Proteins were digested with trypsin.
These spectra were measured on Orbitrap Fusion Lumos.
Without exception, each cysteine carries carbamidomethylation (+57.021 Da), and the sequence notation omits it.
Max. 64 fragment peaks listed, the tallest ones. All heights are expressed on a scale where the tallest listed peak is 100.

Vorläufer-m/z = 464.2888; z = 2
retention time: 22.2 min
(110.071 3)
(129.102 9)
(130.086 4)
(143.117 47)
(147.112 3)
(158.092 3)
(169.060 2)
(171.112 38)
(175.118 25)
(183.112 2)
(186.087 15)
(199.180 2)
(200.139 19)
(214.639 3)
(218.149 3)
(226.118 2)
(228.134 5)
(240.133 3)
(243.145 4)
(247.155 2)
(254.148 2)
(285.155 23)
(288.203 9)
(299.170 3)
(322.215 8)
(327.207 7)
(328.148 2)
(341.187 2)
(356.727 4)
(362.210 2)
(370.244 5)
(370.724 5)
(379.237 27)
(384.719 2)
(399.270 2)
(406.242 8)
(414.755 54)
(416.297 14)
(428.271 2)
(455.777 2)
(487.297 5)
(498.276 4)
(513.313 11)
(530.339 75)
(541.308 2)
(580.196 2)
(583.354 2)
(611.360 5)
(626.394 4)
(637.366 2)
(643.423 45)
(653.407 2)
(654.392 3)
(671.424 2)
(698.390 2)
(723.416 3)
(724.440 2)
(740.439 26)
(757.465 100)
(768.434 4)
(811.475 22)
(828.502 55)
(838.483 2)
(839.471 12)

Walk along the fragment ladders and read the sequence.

With a charge of 2+, the precursor at m/z 464.2888 amounts to 926.563 Da as a neutral molecule.

y series read C-terminus first; origin at water plus a proton (19.018):
y1 175.118: +156.100 = R
y2 288.203: +113.085 = L/I
y3 416.297: +128.094 = K
y4 530.339: +114.042 = N
y5 643.423: +113.084 = L/I
y6 757.465: +114.042 = N
y7 828.502: +71.037 = A
From the final y ion to the full peptide (MH+): 99.07 = V

b series from the N-terminal end, starting value H+ (1.007):
b2 171.112: +170.105 = a gap that may be A + V, or G + L/I (this step gives no order)
b3 285.155: +114.043 = N

We match the spectrum to VANINKLR, calculated mass 926.566 Da. The ladders do not distinguish L from I.

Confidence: 0.99
Labelled peaks:
m/z 757.465: y6
m/z 530.339: y4
m/z 828.502: y7
m/z 414.755: y7^2
m/z 143.117: a2
m/z 643.423: y5
m/z 171.112: b2
m/z 379.237: y6^2
m/z 740.439: y6-17
m/z 175.118: y1
m/z 285.155: b3
m/z 811.475: y7-17
m/z 200.139: internal-NI-28
m/z 186.087: internal-AN
m/z 416.297: y3
m/z 513.313: y4-17
m/z 288.203: y2
m/z 406.242: y7-17^2
m/z 322.215: y5^2
m/z 370.724: y6-17^2
m/z 228.134: internal-NI
m/z 626.394: y5-17
m/z 243.145: internal-NK
m/z 158.092: y1-17
m/z 299.170: internal-ANI
m/z 399.270: y3-17
m/z 455.777: precursor-17^2